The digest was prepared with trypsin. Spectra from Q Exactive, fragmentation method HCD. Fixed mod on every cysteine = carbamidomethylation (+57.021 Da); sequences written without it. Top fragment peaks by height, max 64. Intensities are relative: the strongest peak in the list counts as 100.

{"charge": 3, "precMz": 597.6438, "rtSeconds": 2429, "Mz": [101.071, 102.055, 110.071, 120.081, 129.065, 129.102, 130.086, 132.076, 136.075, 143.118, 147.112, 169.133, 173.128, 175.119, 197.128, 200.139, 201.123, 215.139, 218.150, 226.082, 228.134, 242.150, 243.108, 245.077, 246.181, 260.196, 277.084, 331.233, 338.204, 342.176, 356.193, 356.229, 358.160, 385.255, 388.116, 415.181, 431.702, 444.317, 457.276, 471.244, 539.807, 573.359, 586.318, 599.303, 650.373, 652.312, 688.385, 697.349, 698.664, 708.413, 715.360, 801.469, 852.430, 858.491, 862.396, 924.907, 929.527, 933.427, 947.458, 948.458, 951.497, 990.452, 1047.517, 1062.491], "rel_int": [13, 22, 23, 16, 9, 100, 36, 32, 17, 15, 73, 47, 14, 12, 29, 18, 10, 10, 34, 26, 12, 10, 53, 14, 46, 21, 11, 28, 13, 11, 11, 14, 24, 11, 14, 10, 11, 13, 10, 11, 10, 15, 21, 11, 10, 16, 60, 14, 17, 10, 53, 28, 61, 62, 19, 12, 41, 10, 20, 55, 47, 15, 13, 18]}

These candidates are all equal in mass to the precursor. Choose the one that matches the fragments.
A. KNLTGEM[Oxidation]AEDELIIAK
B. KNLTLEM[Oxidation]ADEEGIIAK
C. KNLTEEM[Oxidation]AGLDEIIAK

It's C: KNLTEEM[Oxidation]AGLDEIIAK. b and y ions matched in the spectrum: 8 for A, 6 for B and 17 for C.

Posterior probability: 99%
Peak identities: 147.112 is y1, 218.150 is y2, 331.233 is y3, 444.317 is y4, 573.359 is y5, 688.385 is y6, 801.469 is y7, 858.491 is y8, 929.527 is y9, 356.229 is b3, 457.276 is b4, 586.318 is b5, 715.360 is b6, 862.396 is b7, 431.702 is b7^2, 933.427 is b8, 990.452 is b9, 129.102 is y1-18, 130.086 is y1-17, 200.139 is y2-18, 201.123 is y2-17, 697.349 is b6-18, 242.150 is AGL internal, 358.160 is LDE internal, 415.181 is GLDE internal, 471.244 is LDEI internal, 102.055 is E immonium